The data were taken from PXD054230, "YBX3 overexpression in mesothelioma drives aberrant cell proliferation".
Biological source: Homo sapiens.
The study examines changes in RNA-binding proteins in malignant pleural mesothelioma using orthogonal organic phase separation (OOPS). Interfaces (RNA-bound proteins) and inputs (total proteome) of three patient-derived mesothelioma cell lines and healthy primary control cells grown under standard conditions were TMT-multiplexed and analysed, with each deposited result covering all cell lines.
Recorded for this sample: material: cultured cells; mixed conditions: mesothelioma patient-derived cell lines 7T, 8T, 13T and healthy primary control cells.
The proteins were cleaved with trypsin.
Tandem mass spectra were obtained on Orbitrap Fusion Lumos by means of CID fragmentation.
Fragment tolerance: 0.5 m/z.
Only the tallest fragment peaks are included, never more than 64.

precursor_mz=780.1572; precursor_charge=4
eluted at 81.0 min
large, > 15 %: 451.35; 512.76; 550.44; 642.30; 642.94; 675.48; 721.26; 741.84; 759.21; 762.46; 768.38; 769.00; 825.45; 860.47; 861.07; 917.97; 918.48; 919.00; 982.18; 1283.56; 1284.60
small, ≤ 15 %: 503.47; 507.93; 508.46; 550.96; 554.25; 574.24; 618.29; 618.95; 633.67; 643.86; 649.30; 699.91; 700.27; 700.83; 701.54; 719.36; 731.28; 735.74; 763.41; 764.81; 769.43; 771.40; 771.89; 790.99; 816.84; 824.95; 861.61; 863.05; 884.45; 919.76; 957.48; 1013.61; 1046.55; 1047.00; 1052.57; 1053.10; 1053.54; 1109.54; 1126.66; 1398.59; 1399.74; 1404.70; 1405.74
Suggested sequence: [+304.2071]-K[+304.2071]IDAAQNWLADPN[+0.9840]GGPEGEEQIR [highly likely, 85%]
Modifications: a TMTpro tag on the N-terminus, a TMTpro tag on K1 and deamidation on N13 | Molecular formula: C123[13C]14H215N33[15N]4O45 | Calculated mass: 3116.6024 Da | Intensity explained: 34% | Bonds covered: 11 of 22 | Source protein: Vinculin (VCL, P18206) | Residues: 387-409
Assignments: 507.93 [y(9)^2+] | 554.25 [b(5)^2+] | 618.29 [b(6)^2+] | 642.30 [y(12)^2+] | 675.48 [b(7)^2+] | 699.91 [y(13)^2+] | 731.28 [y(6)] | 735.74 [y(14)^2+] | 768.38 [b(8)^2+] | 824.95 [b(9)^2+] | 860.47 [y(7)] | 918.48 [b(11)^2+] | 957.48 [y(8)] | 1052.57 [b(14)^2+] | 1053.54 [y(10)-18] | 1283.56 [y(12)] | 1284.60 [y(12) isotope] | 1398.59 [y(13)]